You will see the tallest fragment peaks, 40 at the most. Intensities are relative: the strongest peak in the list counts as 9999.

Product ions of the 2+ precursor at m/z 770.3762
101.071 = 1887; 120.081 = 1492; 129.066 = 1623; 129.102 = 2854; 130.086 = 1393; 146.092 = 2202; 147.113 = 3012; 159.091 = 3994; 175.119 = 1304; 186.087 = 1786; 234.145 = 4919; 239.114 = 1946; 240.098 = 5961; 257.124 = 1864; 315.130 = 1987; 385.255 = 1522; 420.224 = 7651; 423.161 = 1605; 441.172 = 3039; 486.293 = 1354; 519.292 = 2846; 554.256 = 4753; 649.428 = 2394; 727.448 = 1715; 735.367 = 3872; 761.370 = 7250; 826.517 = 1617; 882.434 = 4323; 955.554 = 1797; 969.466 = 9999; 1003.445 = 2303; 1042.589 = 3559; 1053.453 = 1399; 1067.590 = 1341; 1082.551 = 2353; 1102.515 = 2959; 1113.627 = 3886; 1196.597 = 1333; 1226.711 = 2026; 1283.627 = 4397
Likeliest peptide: QQSNLSFSEVWSK
P(correct): 99%
PTMs: none; Formula: C68H102N18O23; Monoisotopic mass: 1538.7365 Da; Mass error: +0.9 ppm; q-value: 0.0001; Protein match: RfbG protein (VC_0245, Q9KVA4); Location: 237-249; Protein's organism: Vibrio cholerae; Precursor neutral mass: 1538.738 Da
Annotation:
147.113: y1
234.145: y2
420.224: y3
519.292: y4
735.367: y6
882.434: y7
969.466: y8
1082.551: y9
1196.597: y10
1283.627: y11
257.124: b2
129.102: y1-H2O
130.086: y1-NH3
239.114: b2-H2O
240.098: b2-NH3
441.172: b4-NH3
554.256: b5-NH3
1003.445: b9-H2O
1102.515: b10-H2O
101.071: a1
761.370: precursor-H2O²⁺
120.081: immonium F
159.091: immonium W

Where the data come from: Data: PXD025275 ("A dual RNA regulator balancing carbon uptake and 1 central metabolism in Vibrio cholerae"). Sample: Vibrio cholerae O1 biovar El Tor str. N16961. Sample details: material: cell lysate immunoprecipitate; genotype: wild type with empty vector control; treatment: anti-FLAG pull-down; medium: LB; time: mid-log phase. The digestion used trypsin. How were the spectra acquired? On Q Exactive Plus, using HCD.